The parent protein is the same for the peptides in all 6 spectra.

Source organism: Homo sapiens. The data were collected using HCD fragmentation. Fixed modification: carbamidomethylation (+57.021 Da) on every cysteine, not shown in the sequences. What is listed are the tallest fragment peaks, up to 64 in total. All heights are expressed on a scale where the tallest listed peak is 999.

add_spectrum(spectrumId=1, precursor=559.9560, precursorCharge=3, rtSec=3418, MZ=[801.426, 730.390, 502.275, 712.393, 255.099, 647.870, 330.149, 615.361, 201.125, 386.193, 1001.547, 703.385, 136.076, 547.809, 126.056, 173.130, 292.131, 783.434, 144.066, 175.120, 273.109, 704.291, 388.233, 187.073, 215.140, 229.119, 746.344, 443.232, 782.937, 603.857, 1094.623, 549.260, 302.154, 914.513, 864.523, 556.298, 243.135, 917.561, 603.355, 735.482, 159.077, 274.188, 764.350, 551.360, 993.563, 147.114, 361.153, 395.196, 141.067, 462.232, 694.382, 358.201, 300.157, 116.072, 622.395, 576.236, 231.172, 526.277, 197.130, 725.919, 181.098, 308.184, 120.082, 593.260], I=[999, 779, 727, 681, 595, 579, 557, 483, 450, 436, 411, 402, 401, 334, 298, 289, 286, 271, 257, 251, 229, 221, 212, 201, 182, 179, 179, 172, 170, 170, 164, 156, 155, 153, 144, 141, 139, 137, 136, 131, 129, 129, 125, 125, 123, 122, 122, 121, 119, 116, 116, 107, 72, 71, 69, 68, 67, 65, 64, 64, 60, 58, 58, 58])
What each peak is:
a1: 116.072
imm(Y): 136.076
b1: 144.066
AD-CO internal: 159.077
SL-CO internal: 173.130
y1: 175.120
AD internal: 187.073
SL internal: 201.125
EL-CO internal: 215.140
DL internal: 229.119
EL internal: 243.135
b2-H2O: 255.099
b2: 273.109
y2: 274.188
YQ internal: 292.131
LAD internal: 300.157
y5²⁺: 308.184
a3: 358.201
b3: 386.193
y3: 388.233
y4: 502.275
b4: 549.260
y10-H2O²⁺: 556.298
y5: 615.361
y12-H2O²⁺: 694.382
y12²⁺: 703.385
y6: 730.390
b6-H2O: 746.344
b6: 764.350
y7: 801.426
y8: 914.513
y9: 1001.547
Proposed peptide: (ac)-TELYQSLADLNNVR
Probability correct: 0.99

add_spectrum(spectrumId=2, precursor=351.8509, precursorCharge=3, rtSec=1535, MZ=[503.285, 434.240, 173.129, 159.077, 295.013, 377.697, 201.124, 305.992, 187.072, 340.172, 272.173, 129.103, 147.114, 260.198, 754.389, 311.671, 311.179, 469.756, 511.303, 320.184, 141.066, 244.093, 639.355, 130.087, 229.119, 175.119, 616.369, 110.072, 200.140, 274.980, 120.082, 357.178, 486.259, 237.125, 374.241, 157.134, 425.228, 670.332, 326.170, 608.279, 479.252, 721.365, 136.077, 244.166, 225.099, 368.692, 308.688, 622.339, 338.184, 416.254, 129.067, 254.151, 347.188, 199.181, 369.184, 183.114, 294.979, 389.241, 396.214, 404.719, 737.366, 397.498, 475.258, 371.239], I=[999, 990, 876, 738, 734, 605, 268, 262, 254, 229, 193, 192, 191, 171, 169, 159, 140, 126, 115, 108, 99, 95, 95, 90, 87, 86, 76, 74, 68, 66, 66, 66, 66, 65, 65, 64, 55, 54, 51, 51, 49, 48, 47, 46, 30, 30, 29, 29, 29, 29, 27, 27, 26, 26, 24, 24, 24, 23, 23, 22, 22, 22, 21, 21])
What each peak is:
imm(H): 110.072
y1-H2O: 129.103
y1-NH3: 130.087
y1: 147.114
a2: 159.077
b2: 187.072
LD-CO internal: 201.124
LD internal: 229.119
DQ internal: 244.093
y2: 260.198
y5-NH3²⁺: 311.671
y5²⁺: 320.184
LDQ internal: 357.178
y6-H2O²⁺: 368.692
y6-NH3²⁺: 369.184
y3: 374.241
y6²⁺: 377.697
y7²⁺: 434.240
y8²⁺: 469.756
y4: 511.303
y5-NH3: 622.339
y5: 639.355
y6-NH3: 737.366
y6: 754.389
Proposed peptide: DALDQHNLK
Probability correct: 0.99

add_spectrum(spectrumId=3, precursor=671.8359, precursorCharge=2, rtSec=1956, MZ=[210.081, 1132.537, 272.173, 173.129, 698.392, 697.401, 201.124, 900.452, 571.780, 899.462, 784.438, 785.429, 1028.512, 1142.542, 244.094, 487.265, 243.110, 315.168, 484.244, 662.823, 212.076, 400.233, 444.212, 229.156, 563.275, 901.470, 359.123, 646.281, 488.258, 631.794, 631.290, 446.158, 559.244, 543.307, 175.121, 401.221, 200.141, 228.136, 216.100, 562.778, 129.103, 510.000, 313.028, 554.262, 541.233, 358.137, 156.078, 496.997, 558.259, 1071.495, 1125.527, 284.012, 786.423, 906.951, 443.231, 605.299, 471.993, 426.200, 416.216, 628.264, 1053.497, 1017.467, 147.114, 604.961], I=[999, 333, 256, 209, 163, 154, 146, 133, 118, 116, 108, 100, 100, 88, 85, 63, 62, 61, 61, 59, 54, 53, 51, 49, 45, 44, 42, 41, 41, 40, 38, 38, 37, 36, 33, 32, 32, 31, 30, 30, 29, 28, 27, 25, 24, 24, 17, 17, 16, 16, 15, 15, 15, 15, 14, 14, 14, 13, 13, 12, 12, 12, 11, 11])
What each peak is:
a2: 173.129
y1: 175.121
b2: 201.124
y2: 272.173
b3: 315.168
NQ(deam)D internal: 359.123
y3: 400.233
a4: 416.216
b4-H2O: 426.200
b4: 444.212
NQ(deam)DS internal: 446.158
y4: 487.265
b5-H2O: 541.233
b5: 559.244
y10-H2O²⁺: 562.778
y10²⁺: 571.780
b6-H2O: 628.264
b6: 646.281
prec-H2O²⁺: 662.823
y6: 697.401
y7: 784.438
y8: 899.462
y9: 1028.512
b10-H2O: 1053.497
b10: 1071.495
y10-NH3: 1125.527
y10: 1142.542
Proposed peptide: SLNQ(deam)DSPLSQPR
Probability correct: 0.99

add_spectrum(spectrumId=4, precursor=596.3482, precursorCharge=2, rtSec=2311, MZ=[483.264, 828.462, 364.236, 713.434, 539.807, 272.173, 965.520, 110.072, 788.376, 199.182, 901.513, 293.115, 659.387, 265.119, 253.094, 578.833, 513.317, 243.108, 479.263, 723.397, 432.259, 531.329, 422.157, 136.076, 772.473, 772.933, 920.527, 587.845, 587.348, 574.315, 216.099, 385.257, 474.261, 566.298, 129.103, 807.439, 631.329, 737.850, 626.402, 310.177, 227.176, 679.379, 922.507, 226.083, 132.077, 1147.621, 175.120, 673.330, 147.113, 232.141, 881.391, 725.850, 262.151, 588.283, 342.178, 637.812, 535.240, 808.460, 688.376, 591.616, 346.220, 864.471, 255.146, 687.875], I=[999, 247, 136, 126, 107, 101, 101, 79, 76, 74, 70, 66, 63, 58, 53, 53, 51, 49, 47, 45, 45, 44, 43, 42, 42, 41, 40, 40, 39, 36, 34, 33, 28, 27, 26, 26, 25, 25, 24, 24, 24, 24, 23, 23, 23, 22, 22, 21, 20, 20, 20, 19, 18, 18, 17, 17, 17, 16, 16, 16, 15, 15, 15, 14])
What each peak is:
imm(H): 110.072
y1: 175.120
a2: 199.182
b2: 227.176
HD internal: 253.094
y2-NH3: 255.146
y2: 272.173
b3: 364.236
y3: 385.257
y8-H2O²⁺: 474.261
b4: 479.263
y8²⁺: 483.264
y4: 513.317
y9²⁺: 539.807
b5: 566.298
prec-H2O²⁺: 587.348
prec-H2O²⁺ 13C: 587.845
y5: 626.402
b6: 679.379
y6: 713.434
b7: 807.439
y7: 828.462
b8: 920.527
y8: 965.520
Proposed peptide: LLHDSIQIPR
Probability correct: 0.99

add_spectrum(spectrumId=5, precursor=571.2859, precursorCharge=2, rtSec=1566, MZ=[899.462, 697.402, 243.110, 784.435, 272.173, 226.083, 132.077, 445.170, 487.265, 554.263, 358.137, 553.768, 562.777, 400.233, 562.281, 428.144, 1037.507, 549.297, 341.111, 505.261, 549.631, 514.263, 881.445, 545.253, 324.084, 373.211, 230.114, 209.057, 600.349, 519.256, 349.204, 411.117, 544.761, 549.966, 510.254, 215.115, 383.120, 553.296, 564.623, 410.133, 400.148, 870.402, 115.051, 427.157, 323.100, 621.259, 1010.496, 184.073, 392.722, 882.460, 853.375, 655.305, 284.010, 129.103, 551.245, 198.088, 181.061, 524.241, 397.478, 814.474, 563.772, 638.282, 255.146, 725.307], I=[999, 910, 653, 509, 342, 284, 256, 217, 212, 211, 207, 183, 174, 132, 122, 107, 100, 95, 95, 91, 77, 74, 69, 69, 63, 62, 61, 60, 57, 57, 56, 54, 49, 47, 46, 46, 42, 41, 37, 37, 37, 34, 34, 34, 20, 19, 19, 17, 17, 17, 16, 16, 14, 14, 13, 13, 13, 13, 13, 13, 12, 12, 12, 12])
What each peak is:
a2: 215.115
b2-NH3: 226.083
b2: 243.110
y2-NH3: 255.146
y2: 272.173
b3-NH3: 341.111
y6²⁺: 349.204
b3: 358.137
y7²⁺: 392.722
y3: 400.233
b4-H2O: 427.157
b4-NH3: 428.144
b4: 445.170
y4: 487.265
y9-H2O²⁺: 505.261
y9²⁺: 514.263
prec-H2O²⁺: 562.281
prec-NH3²⁺: 562.777
y5: 600.349
b6-NH3: 638.282
b6: 655.305
y6: 697.402
b7-NH3: 725.307
y7: 784.435
b8-NH3: 853.375
b8: 870.402
y8-H2O: 881.445
y8: 899.462
y9-NH3: 1010.496
Proposed peptide: NQDSPLSQPR
Probability correct: 0.99

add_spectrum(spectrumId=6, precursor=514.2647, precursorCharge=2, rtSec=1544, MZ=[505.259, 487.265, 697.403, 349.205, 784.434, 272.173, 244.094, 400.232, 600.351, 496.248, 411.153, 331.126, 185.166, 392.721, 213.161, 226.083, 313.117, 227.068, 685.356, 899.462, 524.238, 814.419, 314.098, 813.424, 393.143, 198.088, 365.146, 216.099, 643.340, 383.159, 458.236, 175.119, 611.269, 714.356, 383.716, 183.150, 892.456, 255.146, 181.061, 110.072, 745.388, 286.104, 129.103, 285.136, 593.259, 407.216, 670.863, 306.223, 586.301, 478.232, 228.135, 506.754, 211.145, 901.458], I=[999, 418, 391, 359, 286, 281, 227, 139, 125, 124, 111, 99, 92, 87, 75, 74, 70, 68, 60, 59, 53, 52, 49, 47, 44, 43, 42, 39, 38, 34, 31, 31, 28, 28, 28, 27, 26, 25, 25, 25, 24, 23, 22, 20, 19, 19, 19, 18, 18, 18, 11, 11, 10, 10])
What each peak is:
y1: 175.119
PL-CO internal: 183.150
PL internal: 211.145
a2: 216.099
b2-H2O: 226.083
b2-NH3: 227.068
b2: 244.094
y2-NH3: 255.146
y2: 272.173
b3-H2O: 313.117
b3-NH3: 314.098
b3: 331.126
y6²⁺: 349.205
y7-H2O²⁺: 383.716
y7²⁺: 392.721
y3: 400.232
b4-NH3: 411.153
y4: 487.265
prec-H2O²⁺: 505.259
b5-NH3: 524.238
y5: 600.351
b6-NH3: 611.269
y6: 697.403
y7: 784.434
y8: 899.462
Proposed peptide: QDSPLSQPR
Probability correct: 0.99

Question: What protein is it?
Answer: Dystrophin (DMD, P11532).